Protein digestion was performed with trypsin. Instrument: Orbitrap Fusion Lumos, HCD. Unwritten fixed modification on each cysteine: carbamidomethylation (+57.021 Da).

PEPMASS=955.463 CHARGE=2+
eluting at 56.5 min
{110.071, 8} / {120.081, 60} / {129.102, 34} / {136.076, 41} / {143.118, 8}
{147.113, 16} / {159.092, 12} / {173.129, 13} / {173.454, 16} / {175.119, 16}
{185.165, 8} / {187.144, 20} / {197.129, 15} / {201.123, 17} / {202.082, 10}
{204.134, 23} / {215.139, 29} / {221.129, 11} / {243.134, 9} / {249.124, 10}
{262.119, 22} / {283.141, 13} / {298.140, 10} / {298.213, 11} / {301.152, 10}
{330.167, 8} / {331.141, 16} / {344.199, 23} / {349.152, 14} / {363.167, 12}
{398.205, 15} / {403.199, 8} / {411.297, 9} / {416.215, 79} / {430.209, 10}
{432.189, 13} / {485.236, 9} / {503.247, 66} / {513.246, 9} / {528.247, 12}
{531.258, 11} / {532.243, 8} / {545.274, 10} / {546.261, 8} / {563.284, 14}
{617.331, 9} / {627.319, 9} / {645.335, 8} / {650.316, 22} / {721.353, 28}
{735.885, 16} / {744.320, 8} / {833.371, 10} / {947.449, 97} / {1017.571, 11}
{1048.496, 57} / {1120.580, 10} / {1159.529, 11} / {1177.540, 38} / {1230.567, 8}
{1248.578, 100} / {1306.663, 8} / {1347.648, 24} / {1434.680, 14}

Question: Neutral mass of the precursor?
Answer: The value is 1908.911 Da, the product of (m/z − 1.00728) and 2.

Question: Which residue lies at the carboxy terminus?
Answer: K, lysine.

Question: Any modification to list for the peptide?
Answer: No, there is none to report.

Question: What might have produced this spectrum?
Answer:
  LTFNSVAETPEAFSPDGK (99%)

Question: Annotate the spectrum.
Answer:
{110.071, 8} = ? / {120.081, 60} = imm F / {129.102, 34} = y1-H2O+ / {136.076, 41} = ? / {143.118, 8} = ?
{147.113, 16} = y1+ / {159.092, 12} = ? / {173.129, 13} = ? / {173.454, 16} = ? / {175.119, 16} = ?
{185.165, 8} = ? / {187.144, 20} = a2+ / {197.129, 15} = b2-H2O+ / {201.123, 17} = ? / {202.082, 10} = internal NS
{204.134, 23} = y2+ / {215.139, 29} = b2+ / {221.129, 11} = internal TF-CO / {243.134, 9} = ? / {249.124, 10} = internal TF
{262.119, 22} = internal FN / {283.141, 13} = ? / {298.140, 10} = internal PEA / {298.213, 11} = ? / {301.152, 10} = y3-H2O+
{330.167, 8} = ? / {331.141, 16} = internal FNS-H2O / {344.199, 23} = b3-H2O+ / {349.152, 14} = internal FNS / {363.167, 12} = internal TFN
{398.205, 15} = y4-H2O+ / {403.199, 8} = internal AFSP / {411.297, 9} = ? / {416.215, 79} = y4+ / {430.209, 10} = ?
{432.189, 13} = ? / {485.236, 9} = y5-H2O+ / {503.247, 66} = y5+ / {513.246, 9} = ? / {528.247, 12} = ?
{531.258, 11} = ? / {532.243, 8} = internal PEAFS / {545.274, 10} = b5-H2O+ / {546.261, 8} = b5-NH3+ / {563.284, 14} = b5+
{617.331, 9} = ? / {627.319, 9} = ? / {645.335, 8} = ? / {650.316, 22} = y6+ / {721.353, 28} = y7+
{735.885, 16} = ? / {744.320, 8} = ? / {833.371, 10} = y8-NH3+ / {947.449, 97} = y9+ / {1017.571, 11} = ?
{1048.496, 57} = y10+ / {1120.580, 10} = ? / {1159.529, 11} = y11-H2O+ / {1177.540, 38} = y11+ / {1230.567, 8} = y12-H2O+
{1248.578, 100} = y12+ / {1306.663, 8} = ? / {1347.648, 24} = y13+ / {1434.680, 14} = y14+

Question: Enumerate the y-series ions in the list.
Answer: y1, y2, y4, y5, y6, y7, y9, y10, y11, y12, y13 and y14.

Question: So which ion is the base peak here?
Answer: The ion at m/z 1248.578 is y12+, corresponding to the last 12 residues (AETPEAFSPDGK), charge 1+.

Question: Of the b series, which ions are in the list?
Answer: b2 and b5.

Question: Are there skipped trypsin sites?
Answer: None present.